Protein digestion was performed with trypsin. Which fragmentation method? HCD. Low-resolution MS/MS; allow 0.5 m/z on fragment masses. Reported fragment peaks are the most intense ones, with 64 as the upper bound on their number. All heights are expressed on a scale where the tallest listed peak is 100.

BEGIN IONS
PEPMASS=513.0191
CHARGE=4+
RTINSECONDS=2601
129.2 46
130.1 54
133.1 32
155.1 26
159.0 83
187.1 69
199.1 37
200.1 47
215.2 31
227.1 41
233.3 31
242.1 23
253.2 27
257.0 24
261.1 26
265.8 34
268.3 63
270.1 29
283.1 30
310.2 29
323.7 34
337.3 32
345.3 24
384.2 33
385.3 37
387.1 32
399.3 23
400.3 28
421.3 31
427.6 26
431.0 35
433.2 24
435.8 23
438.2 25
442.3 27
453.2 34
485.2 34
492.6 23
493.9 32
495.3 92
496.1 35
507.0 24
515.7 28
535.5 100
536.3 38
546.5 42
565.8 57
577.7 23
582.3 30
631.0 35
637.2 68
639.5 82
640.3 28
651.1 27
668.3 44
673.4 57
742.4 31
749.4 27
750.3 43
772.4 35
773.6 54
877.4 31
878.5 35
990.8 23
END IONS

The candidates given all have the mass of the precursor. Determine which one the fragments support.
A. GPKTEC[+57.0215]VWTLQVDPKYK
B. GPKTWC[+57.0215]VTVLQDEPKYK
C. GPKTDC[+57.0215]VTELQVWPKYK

A

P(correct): 0.99
Annotation:
129.2	y1-H2O+
155.1	b2+
159.0	imm W
283.1	b3+
310.2	y2+
337.3	b6++
384.2	b4+
438.2	y3+
535.5	y4+
536.3	y4+ M+1
546.5	y9++
639.5	y10++
651.1	b11++
673.4	b6+
749.4	y6+
772.4	b7+
877.4	y7+
990.8	y8+